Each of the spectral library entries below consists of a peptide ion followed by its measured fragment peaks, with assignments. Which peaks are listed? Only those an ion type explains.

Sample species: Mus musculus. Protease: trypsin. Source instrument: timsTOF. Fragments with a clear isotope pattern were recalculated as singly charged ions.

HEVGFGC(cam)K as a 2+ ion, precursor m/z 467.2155
72.082	137	immonium V
84.045	65	immonium E-H2O
84.082	350	immonium K-NH3
101.108	23	immonium K
102.055	48	immonium E
110.072	999	immonium H
120.081	115	immonium F
129.103	384	y1-H2O
130.086	144	y1-NH3
133.043	84	immonium C(cam)
147.113	181	y1
239.115	146	a2
249.099	90	b2-H2O
267.109	282	b2
307.144	105	y2
348.167	84	b3-H2O
364.165	91	y3
366.175	30	b3
423.200	40	b4
511.234	37	y4
542.274	21	a5
568.255	89	y5
570.267	31	b5
627.290	48	b6
667.325	178	y6
796.368	66	y7
933.427	170	prec
Probability correct: 99%

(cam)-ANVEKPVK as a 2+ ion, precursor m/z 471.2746
70.066	315	immonium P
72.082	148	immonium V
84.045	67	immonium E-H2O
84.082	554	immonium K-NH3
101.072	999	a1
102.056	83	immonium E
129.103	582	y1-H2O
130.087	155	y1-NH3
147.113	284	y1
169.134	74	internal-PV-CO
197.129	110	internal-PV
243.109	283	b2
325.225	62	y3-H2O
342.177	58	b3
343.235	368	y3
600.372	118	y5
699.441	161	y6
796.450	41	y7-NH3
813.485	100	y7
Probability correct: 90%